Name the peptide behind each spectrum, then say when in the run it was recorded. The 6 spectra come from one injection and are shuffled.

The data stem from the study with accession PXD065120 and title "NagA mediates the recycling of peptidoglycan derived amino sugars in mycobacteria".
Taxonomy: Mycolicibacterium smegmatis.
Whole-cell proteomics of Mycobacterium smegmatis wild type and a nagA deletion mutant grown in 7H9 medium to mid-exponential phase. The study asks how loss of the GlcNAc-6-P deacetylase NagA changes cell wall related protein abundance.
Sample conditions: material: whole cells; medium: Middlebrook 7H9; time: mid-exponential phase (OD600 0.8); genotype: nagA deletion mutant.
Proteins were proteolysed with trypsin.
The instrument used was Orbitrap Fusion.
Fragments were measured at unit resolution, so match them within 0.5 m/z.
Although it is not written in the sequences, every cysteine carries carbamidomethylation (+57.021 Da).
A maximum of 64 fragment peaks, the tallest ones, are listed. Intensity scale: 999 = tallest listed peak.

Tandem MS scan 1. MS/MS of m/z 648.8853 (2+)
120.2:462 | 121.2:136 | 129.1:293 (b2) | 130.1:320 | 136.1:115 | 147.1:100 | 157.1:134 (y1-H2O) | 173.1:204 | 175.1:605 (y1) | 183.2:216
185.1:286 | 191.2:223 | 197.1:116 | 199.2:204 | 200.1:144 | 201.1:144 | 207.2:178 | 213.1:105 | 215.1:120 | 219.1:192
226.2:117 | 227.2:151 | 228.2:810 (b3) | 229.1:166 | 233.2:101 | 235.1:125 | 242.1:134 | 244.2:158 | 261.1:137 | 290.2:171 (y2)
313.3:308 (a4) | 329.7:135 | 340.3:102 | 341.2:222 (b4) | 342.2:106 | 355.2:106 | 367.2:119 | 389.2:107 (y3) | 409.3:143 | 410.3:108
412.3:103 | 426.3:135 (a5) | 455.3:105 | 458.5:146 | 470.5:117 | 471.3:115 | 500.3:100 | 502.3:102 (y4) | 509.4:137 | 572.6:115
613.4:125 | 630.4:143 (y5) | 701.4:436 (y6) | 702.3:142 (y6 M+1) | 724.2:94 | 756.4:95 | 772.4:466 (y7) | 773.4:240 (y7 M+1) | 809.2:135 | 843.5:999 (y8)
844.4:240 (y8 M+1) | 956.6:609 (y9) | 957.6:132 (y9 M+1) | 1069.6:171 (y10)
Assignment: GAVLLAAAQIVDR, probability 99%
tR = 78.5 min

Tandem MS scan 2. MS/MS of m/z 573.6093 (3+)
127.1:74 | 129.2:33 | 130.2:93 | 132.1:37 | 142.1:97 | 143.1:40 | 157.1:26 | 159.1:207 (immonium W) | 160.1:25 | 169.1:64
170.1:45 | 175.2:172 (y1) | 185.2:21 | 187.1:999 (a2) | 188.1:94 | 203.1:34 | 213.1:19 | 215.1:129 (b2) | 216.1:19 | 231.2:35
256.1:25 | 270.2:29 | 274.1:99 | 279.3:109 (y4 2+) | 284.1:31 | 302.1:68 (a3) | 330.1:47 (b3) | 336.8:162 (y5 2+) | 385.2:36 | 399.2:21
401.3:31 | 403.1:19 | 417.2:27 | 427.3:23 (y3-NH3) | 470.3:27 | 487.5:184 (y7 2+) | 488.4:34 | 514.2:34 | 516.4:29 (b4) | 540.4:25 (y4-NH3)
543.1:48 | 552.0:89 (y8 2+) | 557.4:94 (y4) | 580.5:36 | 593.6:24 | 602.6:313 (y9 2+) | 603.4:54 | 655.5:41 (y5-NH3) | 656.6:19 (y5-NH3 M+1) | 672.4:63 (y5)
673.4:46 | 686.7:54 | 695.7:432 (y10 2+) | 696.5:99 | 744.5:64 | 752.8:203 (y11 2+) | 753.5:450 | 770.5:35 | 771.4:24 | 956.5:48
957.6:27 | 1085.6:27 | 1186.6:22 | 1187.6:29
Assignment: DVDWTEWDDLLRR, probability 99%
tR = 102.7 min

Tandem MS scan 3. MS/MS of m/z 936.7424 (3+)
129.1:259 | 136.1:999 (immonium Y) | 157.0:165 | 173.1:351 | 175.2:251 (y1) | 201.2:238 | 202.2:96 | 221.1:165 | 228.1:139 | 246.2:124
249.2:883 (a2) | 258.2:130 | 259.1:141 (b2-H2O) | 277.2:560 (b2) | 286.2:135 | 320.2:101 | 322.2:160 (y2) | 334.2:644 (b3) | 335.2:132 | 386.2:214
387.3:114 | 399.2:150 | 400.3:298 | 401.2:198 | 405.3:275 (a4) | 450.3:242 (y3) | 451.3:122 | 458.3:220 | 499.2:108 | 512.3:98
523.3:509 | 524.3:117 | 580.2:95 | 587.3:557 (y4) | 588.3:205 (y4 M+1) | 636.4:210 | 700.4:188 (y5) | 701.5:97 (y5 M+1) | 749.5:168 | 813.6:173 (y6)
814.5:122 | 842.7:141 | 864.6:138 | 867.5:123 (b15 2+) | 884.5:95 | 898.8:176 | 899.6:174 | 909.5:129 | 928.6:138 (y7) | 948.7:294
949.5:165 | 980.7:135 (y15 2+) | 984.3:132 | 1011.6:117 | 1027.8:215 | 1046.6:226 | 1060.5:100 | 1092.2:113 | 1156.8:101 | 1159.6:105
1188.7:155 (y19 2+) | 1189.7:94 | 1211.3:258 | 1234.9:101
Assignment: LYGVEESAYSNEDEM(ox)FDLIHQM(ox)R, probability 99%
tR = 74.7 min

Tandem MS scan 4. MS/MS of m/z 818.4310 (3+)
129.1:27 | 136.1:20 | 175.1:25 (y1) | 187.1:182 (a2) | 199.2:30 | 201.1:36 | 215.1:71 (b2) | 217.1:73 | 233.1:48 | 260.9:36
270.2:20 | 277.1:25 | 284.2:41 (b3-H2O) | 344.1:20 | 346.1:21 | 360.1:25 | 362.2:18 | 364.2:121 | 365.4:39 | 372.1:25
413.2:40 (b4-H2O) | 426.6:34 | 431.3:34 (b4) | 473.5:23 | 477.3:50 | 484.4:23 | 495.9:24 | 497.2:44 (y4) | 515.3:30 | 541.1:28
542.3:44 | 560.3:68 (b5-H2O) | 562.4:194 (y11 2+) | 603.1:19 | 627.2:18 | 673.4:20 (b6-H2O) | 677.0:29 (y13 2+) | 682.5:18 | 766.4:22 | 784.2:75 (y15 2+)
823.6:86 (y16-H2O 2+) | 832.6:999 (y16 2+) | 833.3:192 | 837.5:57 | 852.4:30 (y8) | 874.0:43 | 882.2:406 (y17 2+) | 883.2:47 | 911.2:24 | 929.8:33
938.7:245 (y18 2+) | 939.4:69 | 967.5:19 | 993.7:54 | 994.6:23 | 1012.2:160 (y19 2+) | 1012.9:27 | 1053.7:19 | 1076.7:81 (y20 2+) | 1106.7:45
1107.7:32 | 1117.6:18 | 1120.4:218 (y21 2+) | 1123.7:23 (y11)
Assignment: TLSEFIVPTINDAAEAAGRPQPR, probability 99%
tR = 83.0 min

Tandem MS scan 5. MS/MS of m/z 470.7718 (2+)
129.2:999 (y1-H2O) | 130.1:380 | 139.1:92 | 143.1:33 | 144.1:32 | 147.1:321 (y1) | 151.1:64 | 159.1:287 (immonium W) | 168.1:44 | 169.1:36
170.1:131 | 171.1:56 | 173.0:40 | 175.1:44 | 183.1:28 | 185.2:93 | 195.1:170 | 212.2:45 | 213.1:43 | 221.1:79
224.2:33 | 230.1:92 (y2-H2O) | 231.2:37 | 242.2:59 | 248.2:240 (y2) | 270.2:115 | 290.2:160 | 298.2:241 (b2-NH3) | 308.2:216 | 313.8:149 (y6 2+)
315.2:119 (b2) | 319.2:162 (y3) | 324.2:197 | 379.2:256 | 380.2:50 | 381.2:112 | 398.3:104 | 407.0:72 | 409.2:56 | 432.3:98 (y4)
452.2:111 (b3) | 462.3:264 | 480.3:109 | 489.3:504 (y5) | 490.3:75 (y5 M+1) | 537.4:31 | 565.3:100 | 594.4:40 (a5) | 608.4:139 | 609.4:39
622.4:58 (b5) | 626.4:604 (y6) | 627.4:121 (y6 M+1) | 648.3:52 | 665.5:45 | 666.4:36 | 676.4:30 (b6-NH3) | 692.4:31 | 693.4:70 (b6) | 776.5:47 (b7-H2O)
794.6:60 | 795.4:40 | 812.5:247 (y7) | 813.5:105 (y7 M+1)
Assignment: KWHGLATK, probability 99%
tR = 21.4 min

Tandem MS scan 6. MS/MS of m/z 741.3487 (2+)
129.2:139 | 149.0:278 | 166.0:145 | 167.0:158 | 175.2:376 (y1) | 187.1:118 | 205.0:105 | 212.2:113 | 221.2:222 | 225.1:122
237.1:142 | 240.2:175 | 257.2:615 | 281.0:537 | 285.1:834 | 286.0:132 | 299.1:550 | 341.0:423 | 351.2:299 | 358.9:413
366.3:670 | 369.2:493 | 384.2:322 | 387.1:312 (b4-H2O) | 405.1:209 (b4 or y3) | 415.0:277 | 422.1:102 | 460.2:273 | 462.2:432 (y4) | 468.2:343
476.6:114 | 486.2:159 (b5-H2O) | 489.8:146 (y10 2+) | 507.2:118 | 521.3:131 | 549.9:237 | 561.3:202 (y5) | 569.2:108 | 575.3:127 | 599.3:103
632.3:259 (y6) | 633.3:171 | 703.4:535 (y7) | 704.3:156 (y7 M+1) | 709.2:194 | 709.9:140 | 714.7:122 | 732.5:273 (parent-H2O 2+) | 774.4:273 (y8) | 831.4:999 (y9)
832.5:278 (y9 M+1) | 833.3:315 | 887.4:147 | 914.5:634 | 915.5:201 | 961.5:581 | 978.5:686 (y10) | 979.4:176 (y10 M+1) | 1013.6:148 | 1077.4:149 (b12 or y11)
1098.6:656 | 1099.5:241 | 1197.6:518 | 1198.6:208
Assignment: ESSTVM(ox)GAAAVGTER, probability 99%
tR = 26.0 min